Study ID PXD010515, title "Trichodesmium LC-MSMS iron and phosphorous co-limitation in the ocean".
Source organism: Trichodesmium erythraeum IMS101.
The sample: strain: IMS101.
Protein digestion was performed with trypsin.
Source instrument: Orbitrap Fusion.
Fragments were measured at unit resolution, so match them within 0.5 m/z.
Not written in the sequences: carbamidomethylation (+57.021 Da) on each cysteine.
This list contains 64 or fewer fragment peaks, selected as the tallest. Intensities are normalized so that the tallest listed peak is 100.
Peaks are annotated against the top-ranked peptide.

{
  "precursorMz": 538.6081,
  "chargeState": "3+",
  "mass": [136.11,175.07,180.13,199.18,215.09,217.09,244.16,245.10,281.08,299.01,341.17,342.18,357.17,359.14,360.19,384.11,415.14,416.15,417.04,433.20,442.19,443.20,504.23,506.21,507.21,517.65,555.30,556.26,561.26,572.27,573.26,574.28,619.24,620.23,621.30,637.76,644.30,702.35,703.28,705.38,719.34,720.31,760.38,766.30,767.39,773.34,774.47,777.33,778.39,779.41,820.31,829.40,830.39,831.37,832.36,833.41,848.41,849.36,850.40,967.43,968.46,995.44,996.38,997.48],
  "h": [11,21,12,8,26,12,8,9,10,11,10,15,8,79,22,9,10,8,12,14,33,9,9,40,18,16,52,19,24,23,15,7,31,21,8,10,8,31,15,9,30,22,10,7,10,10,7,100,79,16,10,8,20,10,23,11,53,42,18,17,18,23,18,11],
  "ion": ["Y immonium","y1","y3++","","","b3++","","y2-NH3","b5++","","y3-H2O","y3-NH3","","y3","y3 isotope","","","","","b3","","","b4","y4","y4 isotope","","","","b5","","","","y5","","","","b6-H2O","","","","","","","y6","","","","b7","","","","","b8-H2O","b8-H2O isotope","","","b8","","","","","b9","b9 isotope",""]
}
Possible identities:
1) RIYAGTDAFLM[Oxidation]PSR, probability 0.99
Elemental formula: C71H112N20O21S; Theoretical neutral mass: 1612.8032 Da; Error: -0.4 ppm; Intensity explained: 45%; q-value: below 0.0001; Protein: Glycogen synthase (glgA, Q113E3); Organism: Trichodesmium erythraeum; Observed mass: 1612.802 Da; Order not shown by the fragments: R1-Y3, T6-D7, P12-S13